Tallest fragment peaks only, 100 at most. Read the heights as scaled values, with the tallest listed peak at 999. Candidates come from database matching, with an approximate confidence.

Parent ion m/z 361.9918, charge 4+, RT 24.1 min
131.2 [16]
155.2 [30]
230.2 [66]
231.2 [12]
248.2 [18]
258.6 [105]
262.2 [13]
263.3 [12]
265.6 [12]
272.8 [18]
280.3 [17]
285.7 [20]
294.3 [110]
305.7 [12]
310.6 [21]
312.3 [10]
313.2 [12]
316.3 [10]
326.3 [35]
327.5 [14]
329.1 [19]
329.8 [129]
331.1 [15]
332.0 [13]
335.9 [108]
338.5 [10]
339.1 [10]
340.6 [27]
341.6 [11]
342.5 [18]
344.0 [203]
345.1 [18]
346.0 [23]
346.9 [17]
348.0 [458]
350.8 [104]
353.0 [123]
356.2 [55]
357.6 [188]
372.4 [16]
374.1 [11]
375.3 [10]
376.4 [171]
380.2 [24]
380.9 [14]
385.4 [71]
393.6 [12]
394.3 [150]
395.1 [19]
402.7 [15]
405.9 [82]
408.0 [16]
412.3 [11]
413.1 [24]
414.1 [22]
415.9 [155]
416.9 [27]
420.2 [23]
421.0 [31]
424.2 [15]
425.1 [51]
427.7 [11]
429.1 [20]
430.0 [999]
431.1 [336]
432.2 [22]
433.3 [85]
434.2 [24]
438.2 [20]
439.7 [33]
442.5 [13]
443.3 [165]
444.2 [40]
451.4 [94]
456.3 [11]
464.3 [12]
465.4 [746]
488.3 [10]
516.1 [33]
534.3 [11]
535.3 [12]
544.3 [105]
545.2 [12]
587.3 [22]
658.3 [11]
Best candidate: [TMT6plex]-K[TMT6plex]ANSPLK[TMT6plex]
Confidence in the match: likely, 80%
Observed mass: 1443.938 Da
Assignments: 329.8 [b(2)++] | 357.6 [precursor-H2O++++] | 376.4 [y(1)] | 394.3 [y(5)++] | 430.0 [y(6)++] | 587.3 [b(1)]

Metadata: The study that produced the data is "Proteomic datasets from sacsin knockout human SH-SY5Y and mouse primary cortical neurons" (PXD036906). Organism of origin: Mus musculus. Digestion was done with trypsin. The data were collected using CID fragmentation. Expect fragment mass errors of up to 0.5 m/z.